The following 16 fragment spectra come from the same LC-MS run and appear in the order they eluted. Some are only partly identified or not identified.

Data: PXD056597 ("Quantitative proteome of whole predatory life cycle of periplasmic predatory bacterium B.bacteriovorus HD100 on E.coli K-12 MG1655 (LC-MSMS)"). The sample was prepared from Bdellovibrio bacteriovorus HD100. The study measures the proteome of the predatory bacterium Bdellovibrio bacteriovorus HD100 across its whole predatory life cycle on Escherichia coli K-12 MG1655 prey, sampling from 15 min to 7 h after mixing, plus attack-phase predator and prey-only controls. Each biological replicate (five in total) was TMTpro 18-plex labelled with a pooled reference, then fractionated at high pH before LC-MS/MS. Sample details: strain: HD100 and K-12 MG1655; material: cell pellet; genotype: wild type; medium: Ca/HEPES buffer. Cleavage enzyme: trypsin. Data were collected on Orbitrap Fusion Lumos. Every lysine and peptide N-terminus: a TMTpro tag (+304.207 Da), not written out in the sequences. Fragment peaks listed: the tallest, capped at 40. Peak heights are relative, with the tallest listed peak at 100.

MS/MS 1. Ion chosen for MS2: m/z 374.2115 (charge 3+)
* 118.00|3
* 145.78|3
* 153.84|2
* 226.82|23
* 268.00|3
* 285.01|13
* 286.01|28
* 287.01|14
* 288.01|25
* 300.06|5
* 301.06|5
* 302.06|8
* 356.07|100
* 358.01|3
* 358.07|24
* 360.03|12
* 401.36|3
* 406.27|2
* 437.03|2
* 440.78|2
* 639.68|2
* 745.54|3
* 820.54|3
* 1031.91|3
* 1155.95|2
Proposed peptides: no peptide assigned

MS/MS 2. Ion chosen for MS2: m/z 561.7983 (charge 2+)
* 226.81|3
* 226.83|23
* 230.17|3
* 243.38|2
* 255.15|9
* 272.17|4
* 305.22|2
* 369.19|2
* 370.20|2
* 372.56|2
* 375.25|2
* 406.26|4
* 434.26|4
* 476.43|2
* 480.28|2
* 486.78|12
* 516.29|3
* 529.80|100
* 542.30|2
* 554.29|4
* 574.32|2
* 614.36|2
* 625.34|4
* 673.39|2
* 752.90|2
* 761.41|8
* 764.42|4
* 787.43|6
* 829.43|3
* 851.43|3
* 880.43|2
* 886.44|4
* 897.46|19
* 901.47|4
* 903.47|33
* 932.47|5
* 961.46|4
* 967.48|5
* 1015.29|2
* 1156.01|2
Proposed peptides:
1. EM[Oxidation]GVNPR (prob. 90%)
Ions assigned:
* 226.81|3 "n/a"
* 226.83|23 "n/a"
* 230.17|3 "n/a"
* 243.38|2 "n/a"
* 255.15|9 "y2-NH3"
* 272.17|4 "y2"
* 305.22|2 "cleaved tag"
* 369.19|2 "y3-NH3"
* 370.20|2 "n/a"
* 372.56|2 "n/a"
* 375.25|2 "n/a"
* 406.26|4 "a1"
* 434.26|4 "b1"
* 476.43|2 "n/a"
* 480.28|2 "n/a"
* 486.78|12 "n/a"
* 516.29|3 "n/a"
* 529.80|100 "p-CH4SO++"
* 542.30|2 "y5"
* 554.29|4 "n/a"
* 574.32|2 "b3-CH4SO"
* 614.36|2 "n/a"
* 625.34|4 "y6-CH4SO"
* 673.39|2 "b4-CH4SO"
* 752.90|2 "n/a"
* 761.41|8 "n/a"
* 764.42|4 "n/a"
* 787.43|6 "b5-CH4SO"
* 829.43|3 "n/a"
* 851.43|3 "b5"
* 880.43|2 "n/a"
* 886.44|4 "n/a"
* 897.46|19 "n/a"
* 901.47|4 "n/a"
* 903.47|33 "n/a"
* 932.47|5 "n/a"
* 961.46|4 "n/a"
* 967.48|5 "n/a"
* 1015.29|2 "n/a"
* 1156.01|2 "n/a"

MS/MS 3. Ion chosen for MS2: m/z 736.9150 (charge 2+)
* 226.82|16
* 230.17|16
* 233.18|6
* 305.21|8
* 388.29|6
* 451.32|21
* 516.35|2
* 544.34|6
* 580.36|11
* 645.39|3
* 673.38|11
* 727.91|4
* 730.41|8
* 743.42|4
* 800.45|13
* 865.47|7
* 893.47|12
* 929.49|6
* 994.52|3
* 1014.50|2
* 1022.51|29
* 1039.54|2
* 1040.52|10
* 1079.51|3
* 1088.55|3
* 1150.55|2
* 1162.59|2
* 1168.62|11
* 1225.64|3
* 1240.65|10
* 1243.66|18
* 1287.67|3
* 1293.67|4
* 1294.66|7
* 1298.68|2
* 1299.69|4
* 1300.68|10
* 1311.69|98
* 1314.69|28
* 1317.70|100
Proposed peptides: unidentified

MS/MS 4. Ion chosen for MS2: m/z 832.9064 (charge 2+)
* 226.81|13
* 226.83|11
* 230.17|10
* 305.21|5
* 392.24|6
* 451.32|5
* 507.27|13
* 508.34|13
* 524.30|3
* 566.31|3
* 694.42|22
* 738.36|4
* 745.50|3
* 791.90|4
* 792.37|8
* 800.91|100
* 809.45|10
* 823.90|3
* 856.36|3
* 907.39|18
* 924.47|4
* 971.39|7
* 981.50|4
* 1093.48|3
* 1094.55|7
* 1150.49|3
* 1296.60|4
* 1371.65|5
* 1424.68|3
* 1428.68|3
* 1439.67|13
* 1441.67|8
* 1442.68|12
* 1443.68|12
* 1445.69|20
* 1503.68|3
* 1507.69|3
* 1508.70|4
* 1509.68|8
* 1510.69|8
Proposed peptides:
1. SDSM[Oxidation]DDWGK (prob. 99%)
Ions assigned:
* 226.81|13 "n/a"
* 226.83|11 "n/a"
* 230.17|10 "n/a"
* 305.21|5 "cleaved tag"
* 392.24|6 "b1"
* 451.32|5 "y1"
* 507.27|13 "b2"
* 508.34|13 "y2"
* 524.30|3 "n/a"
* 566.31|3 "a3"
* 694.42|22 "y3"
* 738.36|4 "n/a"
* 745.50|3 "n/a"
* 791.90|4 "n/a"
* 792.37|8 "b5-CH4SO"
* 800.91|100 "p-CH4SO++"
* 809.45|10 "y4"
* 823.90|3 "p-H2O++"
* 856.36|3 "b5"
* 907.39|18 "b6-CH4SO"
* 924.47|4 "y5"
* 971.39|7 "b6"
* 981.50|4 "n/a"
* 1093.48|3 "b7-CH4SO"
* 1094.55|7 "y7-CH4SO"
* 1150.49|3 "b8-CH4SO"
* 1296.60|4 "n/a"
* 1371.65|5 "n/a"
* 1424.68|3 "n/a"
* 1428.68|3 "n/a"
* 1439.67|13 "n/a"
* 1441.67|8 "n/a"
* 1442.68|12 "n/a"
* 1443.68|12 "n/a"
* 1445.69|20 "n/a"
* 1503.68|3 "n/a"
* 1507.69|3 "n/a"
* 1508.70|4 "n/a"
* 1509.68|8 "n/a"
* 1510.69|8 "n/a"

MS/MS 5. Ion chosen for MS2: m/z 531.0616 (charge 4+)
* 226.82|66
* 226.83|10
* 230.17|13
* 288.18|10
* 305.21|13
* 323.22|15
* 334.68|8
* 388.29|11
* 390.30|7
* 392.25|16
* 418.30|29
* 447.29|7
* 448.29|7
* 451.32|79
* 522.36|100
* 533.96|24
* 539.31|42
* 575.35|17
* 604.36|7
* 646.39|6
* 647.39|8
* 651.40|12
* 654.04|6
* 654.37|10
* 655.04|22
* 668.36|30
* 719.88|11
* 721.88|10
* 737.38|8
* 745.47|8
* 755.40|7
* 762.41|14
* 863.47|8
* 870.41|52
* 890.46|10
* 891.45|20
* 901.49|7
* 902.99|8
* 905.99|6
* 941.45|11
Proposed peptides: unidentified

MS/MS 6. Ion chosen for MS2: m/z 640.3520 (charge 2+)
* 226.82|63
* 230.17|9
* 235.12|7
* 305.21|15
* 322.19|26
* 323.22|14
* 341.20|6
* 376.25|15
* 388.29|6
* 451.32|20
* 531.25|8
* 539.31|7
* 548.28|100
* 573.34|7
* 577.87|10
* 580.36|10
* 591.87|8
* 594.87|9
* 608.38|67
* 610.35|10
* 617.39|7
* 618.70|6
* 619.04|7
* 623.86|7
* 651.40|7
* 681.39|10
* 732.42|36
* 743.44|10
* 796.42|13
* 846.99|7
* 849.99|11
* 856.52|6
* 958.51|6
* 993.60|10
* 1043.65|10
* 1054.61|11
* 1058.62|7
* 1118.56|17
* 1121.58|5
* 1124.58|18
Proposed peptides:
1. ALQDPEFR (prob. 50%)
Ions assigned:
* 226.82|63 "n/a"
* 230.17|9 "n/a"
* 235.12|7 "n/a"
* 305.21|15 "cleaved tag"
* 322.19|26 "y2"
* 323.22|14 "n/a"
* 341.20|6 "n/a"
* 376.25|15 "b1"
* 388.29|6 "n/a"
* 451.32|20 "n/a"
* 531.25|8 "y4-NH3"
* 539.31|7 "n/a"
* 548.28|100 "y4"
* 573.34|7 "n/a"
* 577.87|10 "n/a"
* 580.36|10 "n/a"
* 591.87|8 "n/a"
* 594.87|9 "n/a"
* 608.38|67 "n/a"
* 610.35|10 "n/a"
* 617.39|7 "b3"
* 618.70|6 "n/a"
* 619.04|7 "n/a"
* 623.86|7 "n/a"
* 651.40|7 "n/a"
* 681.39|10 "n/a"
* 732.42|36 "b4"
* 743.44|10 "n/a"
* 796.42|13 "n/a"
* 846.99|7 "n/a"
* 849.99|11 "n/a"
* 856.52|6 "n/a"
* 958.51|6 "b6"
* 993.60|10 "n/a"
* 1043.65|10 "n/a"
* 1054.61|11 "n/a"
* 1058.62|7 "n/a"
* 1118.56|17 "n/a"
* 1121.58|5 "n/a"
* 1124.58|18 "n/a"

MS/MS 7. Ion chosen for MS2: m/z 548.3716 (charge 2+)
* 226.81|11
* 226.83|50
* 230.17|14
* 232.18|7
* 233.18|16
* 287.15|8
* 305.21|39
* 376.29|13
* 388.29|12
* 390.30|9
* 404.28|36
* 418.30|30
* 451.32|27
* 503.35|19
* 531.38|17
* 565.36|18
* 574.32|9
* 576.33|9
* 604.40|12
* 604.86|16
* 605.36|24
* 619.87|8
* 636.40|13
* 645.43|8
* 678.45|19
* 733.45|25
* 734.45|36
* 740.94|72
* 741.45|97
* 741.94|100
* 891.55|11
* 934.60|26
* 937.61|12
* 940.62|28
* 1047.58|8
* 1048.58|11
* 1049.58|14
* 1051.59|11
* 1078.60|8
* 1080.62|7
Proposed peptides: not identified

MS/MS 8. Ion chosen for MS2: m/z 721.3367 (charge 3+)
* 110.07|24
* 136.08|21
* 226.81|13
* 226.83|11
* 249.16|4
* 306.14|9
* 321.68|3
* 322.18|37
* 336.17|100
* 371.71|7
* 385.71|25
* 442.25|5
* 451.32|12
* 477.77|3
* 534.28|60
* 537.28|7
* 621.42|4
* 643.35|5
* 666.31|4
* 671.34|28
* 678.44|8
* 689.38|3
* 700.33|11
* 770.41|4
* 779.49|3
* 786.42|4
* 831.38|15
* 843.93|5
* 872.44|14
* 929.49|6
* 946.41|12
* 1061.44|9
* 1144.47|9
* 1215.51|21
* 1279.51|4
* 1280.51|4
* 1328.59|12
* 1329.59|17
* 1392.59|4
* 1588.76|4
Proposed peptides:
1. GGDHVIAM[Oxidation]DDMYGGTFR (prob. 99%)
Ions assigned:
* 110.07|24 "H immonium"
* 136.08|21 "Y immonium"
* 226.81|13 "n/a"
* 226.83|11 "n/a"
* 249.16|4 "n/a"
* 306.14|9 "int(GTF)"
* 321.68|3 "n/a"
* 322.18|37 "n/a"
* 336.17|100 "b4++"
* 371.71|7 "n/a"
* 385.71|25 "b5++"
* 442.25|5 "b6++"
* 451.32|12 "n/a"
* 477.77|3 "b7++"
* 534.28|60 "b3"
* 537.28|7 "y5"
* 621.42|4 "n/a"
* 643.35|5 "a4"
* 666.31|4 "b10++"
* 671.34|28 "b4"
* 678.44|8 "n/a"
* 689.38|3 "n/a"
* 700.33|11 "y6"
* 770.41|4 "b5"
* 779.49|3 "n/a"
* 786.42|4 "n/a"
* 831.38|15 "y7"
* 843.93|5 "n/a"
* 872.44|14 "n/a"
* 929.49|6 "n/a"
* 946.41|12 "y8"
* 1061.44|9 "y9"
* 1144.47|9 "y10-CH4SO"
* 1215.51|21 "y11-CH4SO"
* 1279.51|4 "y11"
* 1280.51|4 "y11 iso1"
* 1328.59|12 "y12-CH4SO"
* 1329.59|17 "y12-CH4SO iso1"
* 1392.59|4 "y12"
* 1588.76|4 "n/a"

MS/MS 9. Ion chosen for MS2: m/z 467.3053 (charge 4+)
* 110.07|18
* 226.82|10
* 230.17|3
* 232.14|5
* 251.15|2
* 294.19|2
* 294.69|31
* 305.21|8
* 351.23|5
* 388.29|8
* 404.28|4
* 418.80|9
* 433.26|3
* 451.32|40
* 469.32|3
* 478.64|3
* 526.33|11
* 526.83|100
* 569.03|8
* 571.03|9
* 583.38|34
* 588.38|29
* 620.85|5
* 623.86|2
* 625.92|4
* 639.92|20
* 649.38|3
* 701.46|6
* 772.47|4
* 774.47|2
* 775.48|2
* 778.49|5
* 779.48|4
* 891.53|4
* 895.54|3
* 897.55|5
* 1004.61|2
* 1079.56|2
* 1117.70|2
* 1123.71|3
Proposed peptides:
1. VKTDILHK (prob. 99%)
Ions assigned:
* 110.07|18 "H immonium"
* 226.82|10 "n/a"
* 230.17|3 "n/a"
* 232.14|5 "n/a"
* 251.15|2 "int(LH)"
* 294.19|2 "n/a"
* 294.69|31 "y2++"
* 305.21|8 "cleaved tag"
* 351.23|5 "y3++"
* 388.29|8 "n/a"
* 404.28|4 "b1"
* 418.80|9 "b2++"
* 433.26|3 "n/a"
* 451.32|40 "y1"
* 469.32|3 "b3++"
* 478.64|3 "n/a"
* 526.33|11 "n/a"
* 526.83|100 "b4++"
* 569.03|8 "n/a"
* 571.03|9 "n/a"
* 583.38|34 "b5++"
* 588.38|29 "y2"
* 620.85|5 "n/a"
* 623.86|2 "n/a"
* 625.92|4 "n/a"
* 639.92|20 "b6++"
* 649.38|3 "int(KTD)"
* 701.46|6 "y3"
* 772.47|4 "n/a"
* 774.47|2 "n/a"
* 775.48|2 "n/a"
* 778.49|5 "n/a"
* 779.48|4 "n/a"
* 891.53|4 "n/a"
* 895.54|3 "n/a"
* 897.55|5 "n/a"
* 1004.61|2 "n/a"
* 1079.56|2 "n/a"
* 1117.70|2 "n/a"
* 1123.71|3 "n/a"

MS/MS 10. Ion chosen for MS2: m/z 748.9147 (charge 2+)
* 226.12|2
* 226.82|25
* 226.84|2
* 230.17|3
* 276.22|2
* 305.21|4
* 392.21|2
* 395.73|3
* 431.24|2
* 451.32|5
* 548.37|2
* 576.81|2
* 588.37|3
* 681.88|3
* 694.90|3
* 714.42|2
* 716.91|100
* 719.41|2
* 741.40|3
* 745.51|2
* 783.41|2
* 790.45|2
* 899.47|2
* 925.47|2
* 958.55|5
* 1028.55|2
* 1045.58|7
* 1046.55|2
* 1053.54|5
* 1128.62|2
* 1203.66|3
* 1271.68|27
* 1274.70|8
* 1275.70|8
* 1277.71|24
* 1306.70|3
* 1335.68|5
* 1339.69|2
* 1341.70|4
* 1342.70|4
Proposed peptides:
1. M[Oxidation]SLMAAQVIGR (prob. 90%)
Ions assigned:
* 226.12|2 "n/a"
* 226.82|25 "n/a"
* 226.84|2 "n/a"
* 230.17|3 "n/a"
* 276.22|2 "n/a"
* 305.21|4 "cleaved tag"
* 392.21|2 "n/a"
* 395.73|3 "n/a"
* 431.24|2 "n/a"
* 451.32|5 "n/a"
* 548.37|2 "n/a"
* 576.81|2 "n/a"
* 588.37|3 "b3-CH4SO"
* 681.88|3 "n/a"
* 694.90|3 "n/a"
* 714.42|2 "y7"
* 716.91|100 "p-CH4SO++"
* 719.41|2 "b4-CH4SO"
* 741.40|3 "n/a"
* 745.51|2 "n/a"
* 783.41|2 "b4"
* 790.45|2 "b5-CH4SO"
* 899.47|2 "n/a"
* 925.47|2 "b6"
* 958.55|5 "y9"
* 1028.55|2 "y10-NH3"
* 1045.58|7 "y10"
* 1046.55|2 "n/a"
* 1053.54|5 "b7"
* 1128.62|2 "n/a"
* 1203.66|3 "n/a"
* 1271.68|27 "n/a"
* 1274.70|8 "n/a"
* 1275.70|8 "n/a"
* 1277.71|24 "n/a"
* 1306.70|3 "n/a"
* 1335.68|5 "n/a"
* 1339.69|2 "n/a"
* 1341.70|4 "n/a"
* 1342.70|4 "n/a"

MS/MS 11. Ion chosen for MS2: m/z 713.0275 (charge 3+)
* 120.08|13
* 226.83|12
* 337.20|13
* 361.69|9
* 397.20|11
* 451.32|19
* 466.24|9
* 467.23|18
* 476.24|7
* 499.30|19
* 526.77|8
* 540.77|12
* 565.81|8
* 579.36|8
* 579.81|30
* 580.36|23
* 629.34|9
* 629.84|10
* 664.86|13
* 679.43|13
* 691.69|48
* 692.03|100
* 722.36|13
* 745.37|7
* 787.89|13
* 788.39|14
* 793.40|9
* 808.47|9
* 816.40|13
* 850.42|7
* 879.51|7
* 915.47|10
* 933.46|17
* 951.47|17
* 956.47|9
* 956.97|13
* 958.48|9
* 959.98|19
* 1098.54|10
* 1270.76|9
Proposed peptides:
1. RPDEEVQVAMDAAVM[Oxidation]R (prob. 85%)
Ions assigned:
* 120.08|13 "n/a"
* 226.83|12 "n/a"
* 337.20|13 "b3++"
* 361.69|9 "n/a"
* 397.20|11 "n/a"
* 451.32|19 "n/a"
* 466.24|9 "b5++"
* 467.23|18 "n/a"
* 476.24|7 "n/a"
* 499.30|19 "y5-CH4SO"
* 526.77|8 "n/a"
* 540.77|12 "n/a"
* 565.81|8 "n/a"
* 579.36|8 "n/a"
* 579.81|30 "b7++"
* 580.36|23 "n/a"
* 629.34|9 "b8++"
* 629.84|10 "b8++ iso1"
* 664.86|13 "b9++"
* 679.43|13 "n/a"
* 691.69|48 "p-CH4SO+++"
* 692.03|100 "p-CH4SO+++ iso1"
* 722.36|13 "n/a"
* 745.37|7 "y7-CH4SO"
* 787.89|13 "b11++"
* 788.39|14 "b11++ iso1"
* 793.40|9 "n/a"
* 808.47|9 "n/a"
* 816.40|13 "y8-CH4SO"
* 850.42|7 "b13-NH3++"
* 879.51|7 "n/a"
* 915.47|10 "y9-CH4SO"
* 933.46|17 "n/a"
* 951.47|17 "n/a"
* 956.47|9 "n/a"
* 956.97|13 "n/a"
* 958.48|9 "n/a"
* 959.98|19 "n/a"
* 1098.54|10 "n/a"
* 1270.76|9 "n/a"

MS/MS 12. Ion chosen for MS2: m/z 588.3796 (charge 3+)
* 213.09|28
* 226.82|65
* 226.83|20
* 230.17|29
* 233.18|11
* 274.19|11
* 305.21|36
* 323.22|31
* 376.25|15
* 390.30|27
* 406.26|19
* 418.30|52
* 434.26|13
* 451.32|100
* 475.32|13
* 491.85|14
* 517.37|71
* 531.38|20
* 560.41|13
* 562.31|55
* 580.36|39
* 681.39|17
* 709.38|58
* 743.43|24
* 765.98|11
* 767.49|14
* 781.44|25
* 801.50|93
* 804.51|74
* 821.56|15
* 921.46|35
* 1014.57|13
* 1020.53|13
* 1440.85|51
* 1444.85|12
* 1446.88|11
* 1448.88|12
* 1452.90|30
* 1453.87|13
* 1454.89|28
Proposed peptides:
1. TFIDKVK (prob. 25%)
Ions assigned:
* 213.09|28 "n/a"
* 226.82|65 "n/a"
* 226.83|20 "n/a"
* 230.17|29 "n/a"
* 233.18|11 "n/a"
* 274.19|11 "n/a"
* 305.21|36 "cleaved tag"
* 323.22|31 "n/a"
* 376.25|15 "n/a"
* 390.30|27 "n/a"
* 406.26|19 "b1"
* 418.30|52 "n/a"
* 434.26|13 "n/a"
* 451.32|100 "y1"
* 475.32|13 "n/a"
* 491.85|14 "y3++"
* 517.37|71 "n/a"
* 531.38|20 "n/a"
* 560.41|13 "n/a"
* 562.31|55 "n/a"
* 580.36|39 "n/a"
* 681.39|17 "n/a"
* 709.38|58 "n/a"
* 743.43|24 "n/a"
* 765.98|11 "n/a"
* 767.49|14 "n/a"
* 781.44|25 "b4"
* 801.50|93 "n/a"
* 804.51|74 "n/a"
* 821.56|15 "n/a"
* 921.46|35 "n/a"
* 1014.57|13 "n/a"
* 1020.53|13 "n/a"
* 1440.85|51 "n/a"
* 1444.85|12 "n/a"
* 1446.88|11 "n/a"
* 1448.88|12 "n/a"
* 1452.90|30 "n/a"
* 1453.87|13 "n/a"
* 1454.89|28 "n/a"

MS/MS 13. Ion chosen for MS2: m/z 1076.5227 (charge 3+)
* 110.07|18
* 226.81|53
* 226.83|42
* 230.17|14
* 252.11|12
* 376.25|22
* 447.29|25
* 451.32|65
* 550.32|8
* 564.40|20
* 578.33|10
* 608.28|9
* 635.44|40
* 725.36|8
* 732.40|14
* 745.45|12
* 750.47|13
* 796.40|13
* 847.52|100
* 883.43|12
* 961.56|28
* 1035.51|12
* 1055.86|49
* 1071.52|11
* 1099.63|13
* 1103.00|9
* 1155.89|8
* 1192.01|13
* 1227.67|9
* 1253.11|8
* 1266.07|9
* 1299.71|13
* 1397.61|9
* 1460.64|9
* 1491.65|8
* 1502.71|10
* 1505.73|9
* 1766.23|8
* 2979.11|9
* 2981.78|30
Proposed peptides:
1. AAMM[Oxidation]ASSEGGMDIEEVAEHNPDAIK (prob. 95%)
Ions assigned:
* 110.07|18 "H immonium"
* 226.81|53 "n/a"
* 226.83|42 "n/a"
* 230.17|14 "n/a"
* 252.11|12 "int(HN)"
* 376.25|22 "b1"
* 447.29|25 "b2"
* 451.32|65 "y1"
* 550.32|8 "n/a"
* 564.40|20 "y2"
* 578.33|10 "b3"
* 608.28|9 "n/a"
* 635.44|40 "y3"
* 725.36|8 "b4"
* 732.40|14 "b5-CH4SO"
* 745.45|12 "n/a"
* 750.47|13 "y4"
* 796.40|13 "b5"
* 847.52|100 "y5"
* 883.43|12 "b6"
* 961.56|28 "y6"
* 1035.51|12 "b8-CH4SO"
* 1055.86|49 "n/a"
* 1071.52|11 "n/a"
* 1099.63|13 "n/a"
* 1103.00|9 "n/a"
* 1155.89|8 "n/a"
* 1192.01|13 "n/a"
* 1227.67|9 "y8"
* 1253.11|8 "n/a"
* 1266.07|9 "n/a"
* 1299.71|13 "n/a"
* 1397.61|9 "n/a"
* 1460.64|9 "n/a"
* 1491.65|8 "n/a"
* 1502.71|10 "n/a"
* 1505.73|9 "n/a"
* 1766.23|8 "n/a"
* 2979.11|9 "n/a"
* 2981.78|30 "n/a"

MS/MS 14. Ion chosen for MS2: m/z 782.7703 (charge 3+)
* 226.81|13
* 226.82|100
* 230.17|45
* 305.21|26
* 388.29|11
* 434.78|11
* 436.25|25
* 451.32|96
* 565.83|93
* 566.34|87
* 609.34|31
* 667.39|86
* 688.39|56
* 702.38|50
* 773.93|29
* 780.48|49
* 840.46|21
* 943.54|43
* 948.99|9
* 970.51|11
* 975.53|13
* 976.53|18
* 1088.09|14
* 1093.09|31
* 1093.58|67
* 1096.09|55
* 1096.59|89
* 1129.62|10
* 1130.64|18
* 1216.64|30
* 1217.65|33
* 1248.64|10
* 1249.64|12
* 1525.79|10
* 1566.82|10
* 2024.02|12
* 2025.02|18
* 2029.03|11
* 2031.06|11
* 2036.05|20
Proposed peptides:
1. MKFDSWYLTDK (prob. 99%)
Ions assigned:
* 226.81|13 "n/a"
* 226.82|100 "n/a"
* 230.17|45 "n/a"
* 305.21|26 "cleaved tag"
* 388.29|11 "n/a"
* 434.78|11 "b2++"
* 436.25|25 "b1"
* 451.32|96 "y1"
* 565.83|93 "b4++"
* 566.34|87 "n/a"
* 609.34|31 "b5++"
* 667.39|86 "y3"
* 688.39|56 "n/a"
* 702.38|50 "b6++"
* 773.93|29 "n/a"
* 780.48|49 "y4"
* 840.46|21 "b8++"
* 943.54|43 "y5"
* 948.99|9 "n/a"
* 970.51|11 "n/a"
* 975.53|13 "n/a"
* 976.53|18 "n/a"
* 1088.09|14 "n/a"
* 1093.09|31 "n/a"
* 1093.58|67 "n/a"
* 1096.09|55 "n/a"
* 1096.59|89 "n/a"
* 1129.62|10 "y6"
* 1130.64|18 "b4"
* 1216.64|30 "y7"
* 1217.65|33 "y7 iso1"
* 1248.64|10 "n/a"
* 1249.64|12 "n/a"
* 1525.79|10 "n/a"
* 1566.82|10 "b7"
* 2024.02|12 "n/a"
* 2025.02|18 "n/a"
* 2029.03|11 "n/a"
* 2031.06|11 "n/a"
* 2036.05|20 "n/a"

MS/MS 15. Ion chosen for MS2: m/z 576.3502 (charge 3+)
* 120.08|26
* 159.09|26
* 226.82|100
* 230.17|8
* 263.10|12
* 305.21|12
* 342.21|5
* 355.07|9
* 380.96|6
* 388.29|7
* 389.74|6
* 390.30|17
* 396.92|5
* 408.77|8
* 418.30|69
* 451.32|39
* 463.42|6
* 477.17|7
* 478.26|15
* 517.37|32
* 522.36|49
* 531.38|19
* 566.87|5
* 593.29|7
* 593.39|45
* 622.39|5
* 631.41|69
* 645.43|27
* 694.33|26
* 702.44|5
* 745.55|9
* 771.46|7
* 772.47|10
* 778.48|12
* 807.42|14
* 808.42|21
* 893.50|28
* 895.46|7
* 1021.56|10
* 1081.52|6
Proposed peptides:
1. LVNFDQLAAK (prob. 99%)
Ions assigned:
* 120.08|26 "F immonium"
* 159.09|26 "n/a"
* 226.82|100 "n/a"
* 230.17|8 "n/a"
* 263.10|12 "int(FD)"
* 305.21|12 "cleaved tag"
* 342.21|5 "n/a"
* 355.07|9 "n/a"
* 380.96|6 "n/a"
* 388.29|7 "n/a"
* 389.74|6 "n/a"
* 390.30|17 "a1"
* 396.92|5 "n/a"
* 408.77|8 "n/a"
* 418.30|69 "b1"
* 451.32|39 "y1"
* 463.42|6 "n/a"
* 477.17|7 "n/a"
* 478.26|15 "n/a"
* 517.37|32 "b2"
* 522.36|49 "y2"
* 531.38|19 "n/a"
* 566.87|5 "n/a"
* 593.29|7 "n/a"
* 593.39|45 "y3"
* 622.39|5 "n/a"
* 631.41|69 "b3"
* 645.43|27 "n/a"
* 694.33|26 "n/a"
* 702.44|5 "n/a"
* 745.55|9 "n/a"
* 771.46|7 "n/a"
* 772.47|10 "n/a"
* 778.48|12 "b4"
* 807.42|14 "n/a"
* 808.42|21 "n/a"
* 893.50|28 "b5"
* 895.46|7 "n/a"
* 1021.56|10 "b6"
* 1081.52|6 "n/a"

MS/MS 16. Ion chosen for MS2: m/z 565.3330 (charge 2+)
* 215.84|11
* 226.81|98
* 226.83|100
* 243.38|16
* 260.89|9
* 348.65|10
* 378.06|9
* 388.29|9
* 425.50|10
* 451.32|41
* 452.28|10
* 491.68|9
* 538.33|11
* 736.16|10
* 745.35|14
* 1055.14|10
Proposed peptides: no peptide assigned